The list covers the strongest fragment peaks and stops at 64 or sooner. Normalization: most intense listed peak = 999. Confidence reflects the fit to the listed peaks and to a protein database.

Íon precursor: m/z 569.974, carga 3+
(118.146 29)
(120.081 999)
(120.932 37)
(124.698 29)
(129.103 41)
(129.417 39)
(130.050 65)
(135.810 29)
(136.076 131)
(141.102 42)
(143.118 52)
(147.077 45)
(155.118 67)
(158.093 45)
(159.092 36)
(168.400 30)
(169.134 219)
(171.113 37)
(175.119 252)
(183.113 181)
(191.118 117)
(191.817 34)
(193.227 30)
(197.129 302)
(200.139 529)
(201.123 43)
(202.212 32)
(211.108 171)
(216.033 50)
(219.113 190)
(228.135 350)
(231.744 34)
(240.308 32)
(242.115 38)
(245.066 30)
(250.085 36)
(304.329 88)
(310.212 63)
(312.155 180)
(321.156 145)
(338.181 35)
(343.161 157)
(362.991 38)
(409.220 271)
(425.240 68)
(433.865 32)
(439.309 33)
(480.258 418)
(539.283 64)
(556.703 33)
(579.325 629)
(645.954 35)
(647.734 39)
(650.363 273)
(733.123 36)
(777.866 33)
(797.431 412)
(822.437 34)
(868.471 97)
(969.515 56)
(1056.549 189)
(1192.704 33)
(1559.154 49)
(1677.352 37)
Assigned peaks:
- y1, 175.12
- y2, 338.18
- y3, 409.22
- y4, 480.26
- y5, 579.33
- y6, 650.36
- y7, 797.43
- y8, 868.47
- y9, 969.52
- y10, 1056.55
- b2, 228.14
- b3, 343.16
- b5, 539.28
- y1-NH3, 158.09
- y2-NH3, 321.16
- b2-NH3, 211.11
- b8-H2O, 822.44
- a2, 200.14
- internal AV-CO, 143.12
- internal PV-CO, 169.13
- internal AV, 171.11
- internal IS-H2O, 183.11
- internal AF-CO, 191.12
- internal PV, 197.13
- internal IS, 201.12
- internal AF, 219.11
- internal PVI, 310.21
- internal DPV, 312.16
- internal LDPV, 425.24
- immonium F, 120.08
- immonium Y, 136.08
Leading candidate: NLDPVISTAFAVAAYR [confident]
Modified residues: none
Theoretical neutral mass: 1706.8992 Da
Backbone bonds with an ion: 13 of 15
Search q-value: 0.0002
Observed mass: 1706.900 Da

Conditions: Digested with trypsin. Tandem mass spectra were obtained on Q Exactive.